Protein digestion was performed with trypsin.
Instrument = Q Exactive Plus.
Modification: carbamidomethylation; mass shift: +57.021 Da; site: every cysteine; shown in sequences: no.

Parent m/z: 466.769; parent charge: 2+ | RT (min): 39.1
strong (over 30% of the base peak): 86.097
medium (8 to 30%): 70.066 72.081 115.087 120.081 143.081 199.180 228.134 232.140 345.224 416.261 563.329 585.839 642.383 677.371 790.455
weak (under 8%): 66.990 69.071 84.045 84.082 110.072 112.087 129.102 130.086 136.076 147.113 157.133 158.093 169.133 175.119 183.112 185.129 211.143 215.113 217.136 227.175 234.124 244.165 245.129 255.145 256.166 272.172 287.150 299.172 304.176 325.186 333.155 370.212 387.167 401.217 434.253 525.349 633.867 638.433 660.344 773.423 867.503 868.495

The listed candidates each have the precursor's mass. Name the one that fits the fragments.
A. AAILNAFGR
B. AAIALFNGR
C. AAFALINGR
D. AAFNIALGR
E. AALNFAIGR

Pick E, AALNFAIGR.

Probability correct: 99%
Peak assignments: [(86.097, "L/I immonium"), (112.087, "R-NH3 immonium"), (115.087, "a2"), (120.081, "F immonium"), (143.081, "b2"), (157.133, "AL-CO internal"), (158.093, "y1-NH3"), (175.119, "y1"), (185.129, "AL internal"), (215.113, "y2-NH3"), (228.134, "LN internal"), (232.140, "y2"), (256.166, "b3"), (299.172, "ALN internal"), (333.155, "NFA internal"), (345.224, "y3"), (370.212, "b4"), (416.261, "y4"), (563.329, "y5"), (660.344, "y6-NH3"), (677.371, "y6"), (773.423, "y7-NH3"), (790.455, "y7")]